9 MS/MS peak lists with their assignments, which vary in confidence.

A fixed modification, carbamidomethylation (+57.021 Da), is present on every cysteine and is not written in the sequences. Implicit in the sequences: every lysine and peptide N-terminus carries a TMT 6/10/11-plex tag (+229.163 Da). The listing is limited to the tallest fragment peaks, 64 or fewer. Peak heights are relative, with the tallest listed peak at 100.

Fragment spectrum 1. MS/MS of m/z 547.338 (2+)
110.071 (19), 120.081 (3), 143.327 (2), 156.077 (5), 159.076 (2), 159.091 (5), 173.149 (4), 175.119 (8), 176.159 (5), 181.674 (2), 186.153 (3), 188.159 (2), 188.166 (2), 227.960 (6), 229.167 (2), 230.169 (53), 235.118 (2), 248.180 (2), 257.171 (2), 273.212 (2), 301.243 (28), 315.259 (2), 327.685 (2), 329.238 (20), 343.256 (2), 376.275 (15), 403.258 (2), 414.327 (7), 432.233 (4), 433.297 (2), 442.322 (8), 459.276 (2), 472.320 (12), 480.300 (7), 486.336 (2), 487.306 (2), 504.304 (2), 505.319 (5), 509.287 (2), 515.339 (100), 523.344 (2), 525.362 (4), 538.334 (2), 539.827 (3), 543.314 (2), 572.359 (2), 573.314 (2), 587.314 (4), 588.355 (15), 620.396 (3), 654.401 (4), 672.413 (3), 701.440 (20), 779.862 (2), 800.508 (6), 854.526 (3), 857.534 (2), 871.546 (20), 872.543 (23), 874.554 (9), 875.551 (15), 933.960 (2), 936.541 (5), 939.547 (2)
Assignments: none
Top candidate: unassigned

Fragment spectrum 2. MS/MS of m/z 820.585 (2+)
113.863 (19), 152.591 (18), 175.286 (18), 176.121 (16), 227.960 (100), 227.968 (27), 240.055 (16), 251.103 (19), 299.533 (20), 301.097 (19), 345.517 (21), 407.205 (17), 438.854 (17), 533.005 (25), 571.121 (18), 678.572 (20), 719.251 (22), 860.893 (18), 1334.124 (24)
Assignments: none
Top candidate: no peptide assigned

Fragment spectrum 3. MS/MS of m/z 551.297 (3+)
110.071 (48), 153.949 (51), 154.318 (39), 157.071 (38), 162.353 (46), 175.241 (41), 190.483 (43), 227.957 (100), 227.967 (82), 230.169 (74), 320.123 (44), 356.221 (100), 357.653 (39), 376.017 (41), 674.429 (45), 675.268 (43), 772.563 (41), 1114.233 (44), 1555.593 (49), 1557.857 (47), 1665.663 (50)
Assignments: none
Top candidate: no peptide assigned

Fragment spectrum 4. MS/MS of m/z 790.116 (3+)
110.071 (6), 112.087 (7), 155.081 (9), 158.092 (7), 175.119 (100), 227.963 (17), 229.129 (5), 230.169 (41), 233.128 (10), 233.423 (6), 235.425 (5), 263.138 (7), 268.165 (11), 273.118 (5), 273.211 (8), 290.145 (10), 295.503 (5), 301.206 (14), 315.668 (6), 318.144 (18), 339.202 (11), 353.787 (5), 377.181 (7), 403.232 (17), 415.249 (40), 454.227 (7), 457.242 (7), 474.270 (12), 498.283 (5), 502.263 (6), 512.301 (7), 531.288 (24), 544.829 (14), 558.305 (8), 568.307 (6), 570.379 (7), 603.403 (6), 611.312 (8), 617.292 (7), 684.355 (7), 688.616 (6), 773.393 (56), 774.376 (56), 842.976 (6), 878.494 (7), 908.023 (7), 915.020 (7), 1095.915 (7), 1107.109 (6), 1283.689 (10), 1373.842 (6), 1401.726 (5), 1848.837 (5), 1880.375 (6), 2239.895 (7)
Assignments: none
Top candidate: no confident match

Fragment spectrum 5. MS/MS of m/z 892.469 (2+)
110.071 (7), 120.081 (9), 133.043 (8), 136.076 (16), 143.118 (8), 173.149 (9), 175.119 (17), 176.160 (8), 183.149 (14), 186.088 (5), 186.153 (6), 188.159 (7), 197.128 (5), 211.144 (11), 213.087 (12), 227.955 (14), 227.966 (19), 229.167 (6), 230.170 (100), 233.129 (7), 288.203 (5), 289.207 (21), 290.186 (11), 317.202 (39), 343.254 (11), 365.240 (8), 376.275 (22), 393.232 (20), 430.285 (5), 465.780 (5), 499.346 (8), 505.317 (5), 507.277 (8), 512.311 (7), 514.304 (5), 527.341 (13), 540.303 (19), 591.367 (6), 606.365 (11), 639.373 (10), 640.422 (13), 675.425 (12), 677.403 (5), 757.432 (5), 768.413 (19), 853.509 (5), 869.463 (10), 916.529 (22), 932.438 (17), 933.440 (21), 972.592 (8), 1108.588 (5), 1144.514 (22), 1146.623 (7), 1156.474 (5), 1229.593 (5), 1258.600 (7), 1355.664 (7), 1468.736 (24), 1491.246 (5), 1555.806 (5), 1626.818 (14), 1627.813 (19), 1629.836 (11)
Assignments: y1 +R at 175.119, y8 at 932.438, y10 +PD at 1144.514, b1 +S at 317.202, b3 +PI at 527.341, b4 +L at 640.422, a1 at 289.207, a3 at 499.346, C(cam) immonium at 133.043, intact tag at 230.170
Top candidate: SPILPDLQCNNAGR (more likely than not, 70%); alternatively anything else (less likely, 30%)

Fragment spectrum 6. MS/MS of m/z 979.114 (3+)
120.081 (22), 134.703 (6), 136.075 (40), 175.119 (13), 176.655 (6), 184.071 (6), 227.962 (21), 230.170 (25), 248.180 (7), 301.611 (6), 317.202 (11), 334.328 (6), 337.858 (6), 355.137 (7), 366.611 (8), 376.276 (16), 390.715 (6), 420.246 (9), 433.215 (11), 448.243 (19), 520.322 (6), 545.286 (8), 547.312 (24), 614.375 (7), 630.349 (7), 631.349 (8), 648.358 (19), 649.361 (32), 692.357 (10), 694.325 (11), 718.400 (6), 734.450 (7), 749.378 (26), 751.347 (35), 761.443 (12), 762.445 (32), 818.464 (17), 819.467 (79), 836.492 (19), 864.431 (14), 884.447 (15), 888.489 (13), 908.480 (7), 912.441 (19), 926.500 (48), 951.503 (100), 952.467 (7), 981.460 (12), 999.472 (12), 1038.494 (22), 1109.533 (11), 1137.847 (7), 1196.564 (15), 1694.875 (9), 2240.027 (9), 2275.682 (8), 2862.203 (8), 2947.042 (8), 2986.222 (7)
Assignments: none
Top candidate: no reliable match

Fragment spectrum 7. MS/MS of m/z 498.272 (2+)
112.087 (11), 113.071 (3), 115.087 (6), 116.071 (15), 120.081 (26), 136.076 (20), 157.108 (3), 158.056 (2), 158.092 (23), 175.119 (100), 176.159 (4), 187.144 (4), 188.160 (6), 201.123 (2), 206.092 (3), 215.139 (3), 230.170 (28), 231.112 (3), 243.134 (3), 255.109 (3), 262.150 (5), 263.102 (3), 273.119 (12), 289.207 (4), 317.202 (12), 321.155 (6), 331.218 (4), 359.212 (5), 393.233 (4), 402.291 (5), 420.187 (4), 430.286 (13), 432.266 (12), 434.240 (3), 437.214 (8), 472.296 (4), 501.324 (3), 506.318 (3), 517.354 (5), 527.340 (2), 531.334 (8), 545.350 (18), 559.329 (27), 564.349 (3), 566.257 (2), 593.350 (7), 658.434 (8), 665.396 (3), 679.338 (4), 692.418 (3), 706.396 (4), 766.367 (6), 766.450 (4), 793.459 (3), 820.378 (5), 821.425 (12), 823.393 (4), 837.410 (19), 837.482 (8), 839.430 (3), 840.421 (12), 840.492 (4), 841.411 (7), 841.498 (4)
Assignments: none
Top candidate: not identified

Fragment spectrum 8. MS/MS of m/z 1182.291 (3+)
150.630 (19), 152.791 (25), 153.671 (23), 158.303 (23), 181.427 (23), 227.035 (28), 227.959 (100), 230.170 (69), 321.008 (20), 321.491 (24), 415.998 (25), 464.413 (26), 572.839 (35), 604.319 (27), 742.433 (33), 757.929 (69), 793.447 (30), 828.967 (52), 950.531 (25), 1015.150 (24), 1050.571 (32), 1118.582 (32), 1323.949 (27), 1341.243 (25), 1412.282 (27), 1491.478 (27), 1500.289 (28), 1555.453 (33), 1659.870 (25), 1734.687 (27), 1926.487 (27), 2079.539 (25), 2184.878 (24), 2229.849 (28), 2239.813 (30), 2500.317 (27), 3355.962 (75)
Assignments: none
Top candidate: no confident match

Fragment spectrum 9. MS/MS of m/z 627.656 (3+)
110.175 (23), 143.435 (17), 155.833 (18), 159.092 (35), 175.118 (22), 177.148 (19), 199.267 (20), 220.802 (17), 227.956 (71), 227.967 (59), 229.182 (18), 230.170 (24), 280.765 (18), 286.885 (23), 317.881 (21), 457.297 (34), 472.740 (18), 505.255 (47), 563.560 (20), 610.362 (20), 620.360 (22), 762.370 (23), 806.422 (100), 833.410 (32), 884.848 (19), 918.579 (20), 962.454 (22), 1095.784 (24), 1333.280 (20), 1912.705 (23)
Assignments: y1 +R at 175.118, y4 +QAM at 505.255, y6 +AW at 762.370, y7 +A at 833.410, y8 +E at 962.454, b2 +NL at 457.297, b3 +Y at 620.360, b5 +AD at 806.422, W immonium at 159.092, intact tag at 230.170
Top candidate: NLYADIEAAWQAMR (almost certain, 99%)
Modifications: only the fixed ones; Explained intensity: 43%; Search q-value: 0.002; Protein: palmitoyl-protein hydrolase (CG11935, A0A4D6K2Q0)

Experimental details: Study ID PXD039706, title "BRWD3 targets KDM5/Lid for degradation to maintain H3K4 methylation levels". organism=Drosophila melanogaster. Recorded for this sample: material: embryos; time: 18-24 h after egg laying; extract: anti-HA immunoprecipitation; mixed conditions: BRWD3-HA IP and Oregon-R control IP, 3 replicates each. The protease here was trypsin. Instrument: Orbitrap Fusion, HCD.